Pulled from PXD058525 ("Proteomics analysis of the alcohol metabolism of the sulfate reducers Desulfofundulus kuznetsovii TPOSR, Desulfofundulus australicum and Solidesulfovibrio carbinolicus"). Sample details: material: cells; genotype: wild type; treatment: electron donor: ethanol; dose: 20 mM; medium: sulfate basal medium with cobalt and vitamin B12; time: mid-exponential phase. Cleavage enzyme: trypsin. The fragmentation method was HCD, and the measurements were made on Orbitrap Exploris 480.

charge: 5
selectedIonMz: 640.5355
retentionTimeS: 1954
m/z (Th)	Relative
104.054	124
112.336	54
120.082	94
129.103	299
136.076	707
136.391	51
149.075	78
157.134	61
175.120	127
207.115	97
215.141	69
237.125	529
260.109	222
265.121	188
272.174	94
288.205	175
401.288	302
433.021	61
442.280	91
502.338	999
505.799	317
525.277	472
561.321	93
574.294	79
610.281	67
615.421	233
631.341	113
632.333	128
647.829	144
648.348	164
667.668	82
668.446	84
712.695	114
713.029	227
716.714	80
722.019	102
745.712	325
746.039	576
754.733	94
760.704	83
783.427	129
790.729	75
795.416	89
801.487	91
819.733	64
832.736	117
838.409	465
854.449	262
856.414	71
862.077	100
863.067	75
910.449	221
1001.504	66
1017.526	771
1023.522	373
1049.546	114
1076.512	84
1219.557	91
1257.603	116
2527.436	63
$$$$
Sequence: AYKDNGIQEKFPLNTHSGYAYDALTLLR (0.90)
Mods: none | Elemental formula: C145H220N38O44 | Precursor mass error: +8.3 ppm | Share of listed intensity explained: 37% | Bond coverage: 10 of 27 | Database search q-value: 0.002 | Source protein: ABC transporter substrate-binding protein (C3Y92_03120, A0A4P6HHN4) | Neutral mass: 3197.641 Da
Fragment matches: 120.082 -> imm. F, 136.076 -> imm. Y, 175.120 -> y1, 207.115 -> a2, 215.141 -> int LT, 288.205 -> y2, 401.288 -> y3, 502.338 -> y4, 574.294 -> b10^2+, 615.421 -> y5, 647.829 -> b11^2+, 667.668 -> b18^3+, 668.446 -> y6-H2O, 722.019 -> b19^3+, 801.487 -> y7, 862.077 -> b23^3+, 1017.526 -> y18-H2O^2+